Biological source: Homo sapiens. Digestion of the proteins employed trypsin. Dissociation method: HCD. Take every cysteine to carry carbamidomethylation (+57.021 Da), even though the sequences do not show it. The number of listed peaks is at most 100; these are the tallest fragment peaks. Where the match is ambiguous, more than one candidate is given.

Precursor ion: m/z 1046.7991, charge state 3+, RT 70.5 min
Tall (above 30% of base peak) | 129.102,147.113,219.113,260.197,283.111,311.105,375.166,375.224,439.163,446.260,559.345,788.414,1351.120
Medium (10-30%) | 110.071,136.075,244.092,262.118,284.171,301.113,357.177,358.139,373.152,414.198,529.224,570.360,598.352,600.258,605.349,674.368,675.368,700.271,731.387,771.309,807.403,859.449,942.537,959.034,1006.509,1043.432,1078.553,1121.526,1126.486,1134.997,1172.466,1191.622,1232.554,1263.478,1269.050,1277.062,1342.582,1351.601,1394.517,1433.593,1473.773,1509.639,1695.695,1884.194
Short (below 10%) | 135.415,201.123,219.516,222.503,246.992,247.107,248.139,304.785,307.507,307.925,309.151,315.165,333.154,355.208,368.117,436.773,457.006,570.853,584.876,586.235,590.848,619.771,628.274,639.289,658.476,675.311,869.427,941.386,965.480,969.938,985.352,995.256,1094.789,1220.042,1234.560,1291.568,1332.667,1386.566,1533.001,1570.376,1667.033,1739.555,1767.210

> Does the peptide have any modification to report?
Yes. Modification(s): oxidation on M1.

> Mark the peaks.
y1 +K at 147.113, y2 +L at 260.197, y3 +D at 375.224, y4 +A at 446.260, y5 +I at 559.345, y6 +D at 674.368, y7 +G at 731.387, y8 +G at 788.414, y9 +A at 859.449, y10 +F at 1006.509, y11 +D at 1121.526, y20++ at 1134.997, y22++ +AV at 1220.042, y23++ +N at 1277.062, b2 +M[Oxidation]Y at 311.105, b3 +Q at 439.163, b4 +F at 586.235, b5 +N at 700.271, b6 +A at 771.309, y1-H2O at 129.102, y20-NH3++ at 1126.486, b2-CH4SO at 247.107, b3-CH4SO at 375.166, a2 at 283.111, int. FA at 219.113, int. QD at 244.092, int. FN at 262.118, int. AGGD at 301.113, int. FNA at 333.154, int. GDIA at 357.177, imm(Y) at 136.075

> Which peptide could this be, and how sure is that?
M[Oxidation]YQFNAVCRPGNFCQQDFAGGDIADLK, confident, 99%

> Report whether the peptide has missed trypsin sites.
None were missed.